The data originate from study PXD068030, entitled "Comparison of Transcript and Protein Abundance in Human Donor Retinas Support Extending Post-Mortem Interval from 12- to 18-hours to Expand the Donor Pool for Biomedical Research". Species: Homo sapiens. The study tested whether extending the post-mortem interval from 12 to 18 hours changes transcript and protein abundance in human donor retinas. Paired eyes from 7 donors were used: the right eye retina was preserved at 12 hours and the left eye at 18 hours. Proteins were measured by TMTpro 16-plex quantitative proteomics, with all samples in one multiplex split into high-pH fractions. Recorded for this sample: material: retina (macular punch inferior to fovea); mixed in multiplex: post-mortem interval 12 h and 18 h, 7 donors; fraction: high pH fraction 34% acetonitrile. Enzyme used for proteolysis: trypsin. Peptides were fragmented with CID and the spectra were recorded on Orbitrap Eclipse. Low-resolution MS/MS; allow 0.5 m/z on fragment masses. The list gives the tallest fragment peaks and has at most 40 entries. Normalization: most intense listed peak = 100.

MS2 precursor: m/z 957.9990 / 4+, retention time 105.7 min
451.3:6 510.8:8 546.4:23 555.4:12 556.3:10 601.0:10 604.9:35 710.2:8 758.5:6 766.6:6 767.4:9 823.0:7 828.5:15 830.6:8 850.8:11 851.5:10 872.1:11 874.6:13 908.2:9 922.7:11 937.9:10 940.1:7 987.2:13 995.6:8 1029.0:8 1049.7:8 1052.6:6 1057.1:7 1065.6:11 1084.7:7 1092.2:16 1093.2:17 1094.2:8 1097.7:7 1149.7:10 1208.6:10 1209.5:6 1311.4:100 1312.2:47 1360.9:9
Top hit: (tmtpro)-HNPGGPSSAVPLLLSYFQGPEAGPVHLFTTYDR
Reliability: fairly high
Monoisotopic mass: 3827.9596 Da | Mass error: +1.9 ppm | Share of listed intensity explained: 52% | Backbone bonds with an ion: 10 of 32 | Protein: Retinol-binding protein 3 (RBP3, P10745) | Taxon: Homo sapiens
Explained peaks:
555.4  b9++
604.9  b10++
710.2  b4
766.6  b13++
767.4  b5
823.0  b14++
830.6  y15++
874.6  y23+++
1049.7  y18++
1052.6  y8
1092.2  y31+++
1093.2  y19++
1149.7  y20++
1208.6  b10
1209.5  b10 isotope
1311.4  y23++
1360.9  y24++